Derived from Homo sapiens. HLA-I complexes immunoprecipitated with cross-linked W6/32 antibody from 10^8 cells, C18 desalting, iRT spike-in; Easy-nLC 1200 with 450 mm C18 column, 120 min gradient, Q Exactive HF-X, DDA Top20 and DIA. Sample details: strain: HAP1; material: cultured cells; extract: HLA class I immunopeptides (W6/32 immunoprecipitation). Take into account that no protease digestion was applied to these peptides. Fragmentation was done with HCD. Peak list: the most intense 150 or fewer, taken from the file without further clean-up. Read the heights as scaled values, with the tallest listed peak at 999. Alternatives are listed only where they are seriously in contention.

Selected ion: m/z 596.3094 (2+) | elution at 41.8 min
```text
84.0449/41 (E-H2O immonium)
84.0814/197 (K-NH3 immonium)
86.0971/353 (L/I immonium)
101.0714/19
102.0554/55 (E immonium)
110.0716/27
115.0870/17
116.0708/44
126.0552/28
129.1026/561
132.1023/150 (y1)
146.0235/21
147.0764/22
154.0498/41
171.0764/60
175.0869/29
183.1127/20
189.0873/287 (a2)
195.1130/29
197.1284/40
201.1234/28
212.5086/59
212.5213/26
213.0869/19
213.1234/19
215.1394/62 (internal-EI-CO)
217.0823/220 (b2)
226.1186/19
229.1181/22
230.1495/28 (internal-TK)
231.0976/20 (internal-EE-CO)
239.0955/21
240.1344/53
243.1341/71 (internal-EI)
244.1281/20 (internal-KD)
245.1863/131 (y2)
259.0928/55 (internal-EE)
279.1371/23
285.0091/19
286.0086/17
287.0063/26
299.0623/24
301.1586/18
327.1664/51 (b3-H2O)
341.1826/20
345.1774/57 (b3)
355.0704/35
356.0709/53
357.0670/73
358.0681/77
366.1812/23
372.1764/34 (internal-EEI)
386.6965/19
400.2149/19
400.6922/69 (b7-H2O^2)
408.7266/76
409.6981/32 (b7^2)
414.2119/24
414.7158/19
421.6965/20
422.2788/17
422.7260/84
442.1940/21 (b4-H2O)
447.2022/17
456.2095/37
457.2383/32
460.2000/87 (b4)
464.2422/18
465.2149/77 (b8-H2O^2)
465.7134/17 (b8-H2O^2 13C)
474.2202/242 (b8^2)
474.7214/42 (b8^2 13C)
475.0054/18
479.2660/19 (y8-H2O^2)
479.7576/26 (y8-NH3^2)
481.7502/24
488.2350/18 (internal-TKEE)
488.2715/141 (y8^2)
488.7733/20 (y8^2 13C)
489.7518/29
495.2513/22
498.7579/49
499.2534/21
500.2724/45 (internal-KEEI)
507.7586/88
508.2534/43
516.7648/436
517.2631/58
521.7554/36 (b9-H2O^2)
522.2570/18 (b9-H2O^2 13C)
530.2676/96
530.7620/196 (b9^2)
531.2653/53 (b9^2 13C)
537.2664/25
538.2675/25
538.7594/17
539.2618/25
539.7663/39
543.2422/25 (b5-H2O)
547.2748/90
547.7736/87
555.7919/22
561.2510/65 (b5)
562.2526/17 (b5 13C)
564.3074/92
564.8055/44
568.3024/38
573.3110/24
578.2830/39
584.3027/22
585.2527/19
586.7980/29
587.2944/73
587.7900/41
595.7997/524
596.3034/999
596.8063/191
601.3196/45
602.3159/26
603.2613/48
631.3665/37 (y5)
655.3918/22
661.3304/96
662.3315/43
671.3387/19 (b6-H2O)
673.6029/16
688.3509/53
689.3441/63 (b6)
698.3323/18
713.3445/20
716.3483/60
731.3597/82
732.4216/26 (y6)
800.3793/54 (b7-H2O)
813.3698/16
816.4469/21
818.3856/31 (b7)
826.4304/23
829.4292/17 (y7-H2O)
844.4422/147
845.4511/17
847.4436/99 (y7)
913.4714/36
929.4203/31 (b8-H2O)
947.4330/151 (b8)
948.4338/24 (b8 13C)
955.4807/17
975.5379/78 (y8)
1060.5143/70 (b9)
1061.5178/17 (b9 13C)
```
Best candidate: SEKDTKEEIL [99%]
Molecular formula: C50H86N12O21
Calculated monoisotopic mass: 1190.6030 Da
Bond coverage: 8 of 9
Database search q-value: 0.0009
Stretches of unproven order: S1-E2